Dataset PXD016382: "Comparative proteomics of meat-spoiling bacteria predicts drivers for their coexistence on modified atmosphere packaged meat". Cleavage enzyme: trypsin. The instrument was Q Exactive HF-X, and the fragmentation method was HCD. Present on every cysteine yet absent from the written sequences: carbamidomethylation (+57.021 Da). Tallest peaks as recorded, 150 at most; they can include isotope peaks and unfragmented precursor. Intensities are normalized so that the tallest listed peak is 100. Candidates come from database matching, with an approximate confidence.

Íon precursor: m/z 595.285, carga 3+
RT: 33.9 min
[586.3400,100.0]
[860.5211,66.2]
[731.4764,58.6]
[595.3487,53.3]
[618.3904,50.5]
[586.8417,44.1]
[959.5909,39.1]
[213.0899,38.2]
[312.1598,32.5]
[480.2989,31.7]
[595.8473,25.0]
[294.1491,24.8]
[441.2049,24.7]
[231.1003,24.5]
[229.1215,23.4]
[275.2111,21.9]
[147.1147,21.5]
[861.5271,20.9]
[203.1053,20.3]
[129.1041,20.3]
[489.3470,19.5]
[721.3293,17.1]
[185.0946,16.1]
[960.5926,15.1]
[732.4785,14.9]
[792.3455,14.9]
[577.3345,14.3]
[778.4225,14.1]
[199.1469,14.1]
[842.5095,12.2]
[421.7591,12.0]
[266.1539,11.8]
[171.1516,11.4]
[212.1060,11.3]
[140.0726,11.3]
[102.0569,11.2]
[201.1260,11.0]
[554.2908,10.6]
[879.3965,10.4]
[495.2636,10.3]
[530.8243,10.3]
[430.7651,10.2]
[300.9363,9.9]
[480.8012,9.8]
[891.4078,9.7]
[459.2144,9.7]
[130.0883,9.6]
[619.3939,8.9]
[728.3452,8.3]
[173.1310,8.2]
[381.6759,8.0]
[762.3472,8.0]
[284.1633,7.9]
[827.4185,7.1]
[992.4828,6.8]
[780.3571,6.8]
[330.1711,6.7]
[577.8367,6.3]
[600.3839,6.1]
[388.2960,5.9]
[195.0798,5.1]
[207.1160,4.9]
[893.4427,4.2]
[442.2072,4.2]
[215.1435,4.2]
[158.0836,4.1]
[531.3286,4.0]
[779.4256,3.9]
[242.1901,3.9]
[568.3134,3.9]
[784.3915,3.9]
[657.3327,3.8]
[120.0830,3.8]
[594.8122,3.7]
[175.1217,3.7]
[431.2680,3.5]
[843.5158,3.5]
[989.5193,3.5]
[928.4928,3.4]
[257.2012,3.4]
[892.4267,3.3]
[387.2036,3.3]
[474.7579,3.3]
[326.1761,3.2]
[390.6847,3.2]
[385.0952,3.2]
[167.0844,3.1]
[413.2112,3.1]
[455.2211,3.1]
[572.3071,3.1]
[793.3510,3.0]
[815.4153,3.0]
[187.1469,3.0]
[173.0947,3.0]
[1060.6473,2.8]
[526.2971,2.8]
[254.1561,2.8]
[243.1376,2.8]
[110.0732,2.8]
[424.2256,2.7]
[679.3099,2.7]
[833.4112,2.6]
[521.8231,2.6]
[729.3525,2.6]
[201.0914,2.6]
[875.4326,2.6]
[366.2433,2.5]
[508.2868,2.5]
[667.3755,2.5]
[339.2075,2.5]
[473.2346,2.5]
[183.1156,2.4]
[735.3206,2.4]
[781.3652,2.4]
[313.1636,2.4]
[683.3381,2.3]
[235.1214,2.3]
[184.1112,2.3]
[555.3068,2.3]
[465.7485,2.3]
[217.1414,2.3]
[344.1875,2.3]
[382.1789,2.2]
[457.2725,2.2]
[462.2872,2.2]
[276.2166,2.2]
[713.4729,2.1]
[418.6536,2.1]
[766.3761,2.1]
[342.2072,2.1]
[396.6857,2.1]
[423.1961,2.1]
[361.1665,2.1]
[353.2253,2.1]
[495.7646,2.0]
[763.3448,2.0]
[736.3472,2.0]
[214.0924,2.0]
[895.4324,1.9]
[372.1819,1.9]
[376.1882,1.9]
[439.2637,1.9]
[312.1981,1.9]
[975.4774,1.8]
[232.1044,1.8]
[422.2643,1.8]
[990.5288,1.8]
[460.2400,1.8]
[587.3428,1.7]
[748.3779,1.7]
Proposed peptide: HPANMQTIVGSM[Oxidation]NPDR, 90%
Mods: oxidation on M12
Molecular formula: C72H118N24O25S2
Share of listed intensity explained: 8%
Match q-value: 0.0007
Protein's organism: Carnobacterium divergens
Residues whose order the peaks leave open: H1-P2, A3-Q6, S11-N13, P14-D15
Marked peaks: 175.1217 y1; 387.2036 y3; 735.3206 y6; 792.3455 y7; 891.4078 y8; 235.1214 b2; 679.3099 b6; 780.3571 b7; 390.6847 b7²⁺; 893.4427 b8; 728.3452 y7-CH4SO; 827.4185 y8-CH4SO; 766.3761 y14-H2O²⁺; 762.3472 b7-H2O; 381.6759 b7-H2O²⁺; 875.4326 b8-H2O; 975.4774 b9-NH3; 892.4267 parent²⁺; 110.0732 immonium H; 382.1789 b7-H2O²⁺+i; 729.3525 y7-CH4SO+i; 763.3448 b7-H2O+i; 781.3652 b7+i; 793.3510 y7+i
Apparently also in the isolation window: ETVEIETIKK [z=2] - 147.1147 y1; 231.1003 b2; 275.2111 y2; 330.1711 b3; 388.2960 y3; 459.2144 b4; 489.3470 y4; 618.3904 y5; 731.4764 y6; 860.5211 y7; 959.5909 y8; 1060.6473 y9